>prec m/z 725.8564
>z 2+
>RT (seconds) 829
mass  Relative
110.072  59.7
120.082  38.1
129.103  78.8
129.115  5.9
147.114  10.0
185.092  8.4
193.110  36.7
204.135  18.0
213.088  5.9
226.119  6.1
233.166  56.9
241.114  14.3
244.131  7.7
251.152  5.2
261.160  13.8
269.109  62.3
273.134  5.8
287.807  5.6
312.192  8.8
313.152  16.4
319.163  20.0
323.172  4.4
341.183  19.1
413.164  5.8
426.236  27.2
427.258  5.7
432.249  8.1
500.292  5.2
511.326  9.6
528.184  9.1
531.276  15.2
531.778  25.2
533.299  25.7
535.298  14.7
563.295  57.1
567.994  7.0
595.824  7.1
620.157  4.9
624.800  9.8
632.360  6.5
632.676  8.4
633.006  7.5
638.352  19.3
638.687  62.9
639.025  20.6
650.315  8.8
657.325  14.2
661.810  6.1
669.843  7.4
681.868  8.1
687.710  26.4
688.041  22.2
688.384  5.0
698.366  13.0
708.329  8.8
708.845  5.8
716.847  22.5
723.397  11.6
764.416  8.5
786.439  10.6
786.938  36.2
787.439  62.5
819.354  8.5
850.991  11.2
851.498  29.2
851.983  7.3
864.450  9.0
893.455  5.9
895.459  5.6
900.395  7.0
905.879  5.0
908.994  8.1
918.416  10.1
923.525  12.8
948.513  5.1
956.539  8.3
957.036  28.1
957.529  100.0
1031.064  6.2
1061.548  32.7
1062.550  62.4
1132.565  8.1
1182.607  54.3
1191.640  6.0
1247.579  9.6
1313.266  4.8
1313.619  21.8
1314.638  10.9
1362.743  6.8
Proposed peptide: HMGSDYKVTIDGK
Assignment confidence: 99%
Mods: none; Formula: C62H99N17O21S; Theoretical neutral mass: 1449.6922 Da; Error: +4.2 ppm; Explained intensity: 32%; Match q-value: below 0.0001; Taxon: Acididesulfobacillus acetoxydans; Neutral mass: 1449.698 Da
Matched peaks: 129.103: y1-H2O; 269.109: b2; 110.072: H immonium; 563.295: y10++; 1182.607: y11; 533.299: y5; 716.847: p-H2O++; 319.163: y3; 204.135: y2; 241.114: a2; 657.325: y12++; 923.525: y8; 918.416: b8; 147.114: y1; 1247.579: b11; 528.184: b5; 819.354: b7; 1132.565: b10; 432.249: y4; 900.395: b8-H2O; 632.360: y6; 413.164: b4

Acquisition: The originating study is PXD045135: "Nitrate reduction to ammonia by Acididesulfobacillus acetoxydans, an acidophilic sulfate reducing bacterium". Species of origin: Acididesulfobacillus acetoxydans. Conditions of this sample: strain: DSM 29876; material: cells; medium: anoxic basal medium with glycerol and yeast extract; time: mid-exponential phase; treatment: nitrate as electron acceptor (20 mM nitrate). The peptides result from digestion with trypsin. Acquisition details: instrument Orbitrap Exploris 480, fragmentation HCD.